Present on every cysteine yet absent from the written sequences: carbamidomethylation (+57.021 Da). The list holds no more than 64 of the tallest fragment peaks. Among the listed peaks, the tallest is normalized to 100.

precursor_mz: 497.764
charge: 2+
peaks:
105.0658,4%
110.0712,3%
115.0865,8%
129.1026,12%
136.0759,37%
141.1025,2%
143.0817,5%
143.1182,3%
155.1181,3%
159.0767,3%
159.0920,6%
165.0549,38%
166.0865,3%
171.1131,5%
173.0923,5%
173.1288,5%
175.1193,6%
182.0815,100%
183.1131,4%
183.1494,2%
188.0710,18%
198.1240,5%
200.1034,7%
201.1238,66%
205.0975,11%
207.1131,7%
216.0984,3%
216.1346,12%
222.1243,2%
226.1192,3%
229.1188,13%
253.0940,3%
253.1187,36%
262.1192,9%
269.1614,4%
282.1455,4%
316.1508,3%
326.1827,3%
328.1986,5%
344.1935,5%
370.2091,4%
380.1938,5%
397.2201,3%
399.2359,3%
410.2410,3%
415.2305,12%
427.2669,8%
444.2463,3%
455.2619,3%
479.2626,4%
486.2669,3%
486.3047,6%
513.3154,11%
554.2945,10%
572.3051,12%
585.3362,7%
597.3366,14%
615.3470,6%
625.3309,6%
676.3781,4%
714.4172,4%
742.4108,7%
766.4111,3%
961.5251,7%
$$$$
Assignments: 182.0815 is y1 +Y, 253.1187 is y2 +A, 766.4111 is y7, 229.1188 is b2 +DL, 316.1508 is b3 +S, 444.2463 is b4 +K, 572.3051 is b5 +Q, 742.4108 is b7 +AV, 554.2945 is b5-H2O, 625.3309 is b6-H2O, 201.1238 is a2, 714.4172 is a7, 143.1182 is int. AV-CO, 171.1131 is int. AV, 198.1240 is int. SK-H2O, 200.1034 is int. QA, 216.1346 is int. SK, 326.1827 is int. SKQ-H2O, 328.1986 is int. KQA, 344.1935 is int. SKQ, 370.2091 is int. QAVA, 415.2305 is int. SKQA, 427.2669 is int. KQAV, 136.0759 is Imm-Y
ID: DLSKQAVAY (prob. 99%)
Elemental formula: C44H71N11O15
Explained intensity: 60%
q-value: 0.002
Protein match: ATP synthase subunit alpha, mitochondrial (atp-1, Q9XXK1)
Species: Caenorhabditis elegans
Measured neutral mass: 993.513 Da
Cleavage: one end was not made by the enzyme

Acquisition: Species sampled: Caenorhabditis elegans. Sample conditions: strain: syp-4::ha(ie29); gfp::cosa-1(meIs8); genotype: HA-tagged SYP-4, GFP-tagged COSA-1; material: meiotic nuclei from germline; time: young adult (48 hours after L1); medium: peptone-enriched nematode growth medium with E. coli OP50; treatment: bait: anti-HA antibody (SYP-4::HA); extract: anti-HA immunoprecipitation, in-gel digestion. Protease used: chymotrypsin.